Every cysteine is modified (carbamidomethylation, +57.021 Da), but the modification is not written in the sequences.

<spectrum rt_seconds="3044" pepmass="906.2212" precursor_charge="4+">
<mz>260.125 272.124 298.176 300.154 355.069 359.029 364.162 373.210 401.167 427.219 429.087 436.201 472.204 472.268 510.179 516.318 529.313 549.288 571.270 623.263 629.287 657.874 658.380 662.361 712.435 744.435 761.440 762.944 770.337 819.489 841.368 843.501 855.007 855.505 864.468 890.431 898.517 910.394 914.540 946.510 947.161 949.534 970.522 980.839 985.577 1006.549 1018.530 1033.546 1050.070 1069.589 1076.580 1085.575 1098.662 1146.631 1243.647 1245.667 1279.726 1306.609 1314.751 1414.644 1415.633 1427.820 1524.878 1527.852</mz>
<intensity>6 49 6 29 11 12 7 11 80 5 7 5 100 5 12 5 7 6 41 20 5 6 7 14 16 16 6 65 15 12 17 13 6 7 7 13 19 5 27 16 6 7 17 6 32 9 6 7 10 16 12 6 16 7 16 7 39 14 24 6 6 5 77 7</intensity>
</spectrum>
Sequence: [Carbamyl]-EVEAVIPDHCIFASNTSALPISEIAAVSKRPEK (0.99)
Modifications: carbamylation on the N-terminus; Molecular formula: C158H257N43O52S; Calculated monoisotopic mass: 3620.8508 Da; Explained intensity: 68%; Backbone bonds with an ion: 18 of 32; Taxon: Homo sapiens
Peak labels: 260.125: internal TSA, 272.124: b2, 298.176: internal PIS, 300.154: internal VEA, 373.210: y3, 401.167: b3, 427.219: internal PISE, 472.204: b4, 510.179: internal PDHC, 529.313: y4, 571.270: b5, 623.263: internal PDHCI, 657.874: y12(2+), 658.380: y12(2+) 13C, 744.435: y6, 762.944: y14(2+), 819.489: y15(2+), 843.501: y7, 855.007: y16(2+), 855.505: y16(2+) 13C, 898.517: y17(2+), 914.540: y8, 985.577: y9, 1076.580: y21-NH3(2+), 1098.662: y10, 1306.609: b11, 1314.751: y12, 1427.820: y13, 1524.878: y14

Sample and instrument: The analysed material came from Homo sapiens. Conditions of this sample: material: lung tissue; clinical group: lung squamous cell carcinoma tumor; method: label-free LC-MS/MS, Q Exactive, basic reversed-phase fractionation; fraction: bRPLC fraction 07. Proteins were proteolysed with trypsin. Fragmentation was carried out by HCD.